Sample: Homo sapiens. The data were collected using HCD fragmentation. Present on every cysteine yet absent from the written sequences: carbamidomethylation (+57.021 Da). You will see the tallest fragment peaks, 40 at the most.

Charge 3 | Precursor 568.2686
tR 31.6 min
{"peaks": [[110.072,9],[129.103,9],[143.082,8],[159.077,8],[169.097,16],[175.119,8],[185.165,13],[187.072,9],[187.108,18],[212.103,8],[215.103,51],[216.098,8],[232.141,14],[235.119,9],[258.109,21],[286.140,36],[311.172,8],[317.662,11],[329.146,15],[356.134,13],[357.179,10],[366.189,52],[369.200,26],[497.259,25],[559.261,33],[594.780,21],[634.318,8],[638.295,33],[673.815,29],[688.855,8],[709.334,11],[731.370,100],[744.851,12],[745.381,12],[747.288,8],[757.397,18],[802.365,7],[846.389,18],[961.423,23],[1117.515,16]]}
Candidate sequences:
1. VDAAASAGVDDPHQHGR	99%
PTMs: none
Molecular formula: C69H107N25O26
Calculated monoisotopic mass: 1701.7819 Da
Precursor error: +1.2 ppm
Intensity explained: 85%
Bonds covered: 15 of 16
Taxon: Homo sapiens
Order taken from the database: G8-V9
Peaks accounted for: 175.119 = y1 +R | 232.141 = y2 +G | 369.200 = y3 +H | 497.259 = y4 +Q | 634.318 = y5 +H | 317.662 = y5(2+) | 731.370 = y6 +P | 366.189 = y6(2+) | 846.389 = y7 +D | 961.423 = y8 +D | 1117.515 = y10 +GV | 559.261 = y10(2+) | 594.780 = y11(2+) +A | 638.295 = y12(2+) +S | 673.815 = y13(2+) +A | 709.334 = y14(2+) +A | 744.851 = y15(2+) +A | 802.365 = y16(2+) +D | 215.103 = b2 +VD | 286.140 = b3 +A | 357.179 = b4 +A | 187.108 = a2 | 143.082 = internal AA | 159.077 = internal AS | 187.072 = internal DA | 216.098 = internal SAG | 235.119 = internal PH | 258.109 = internal DAA | 329.146 = internal DAAA | 110.072 = Imm-H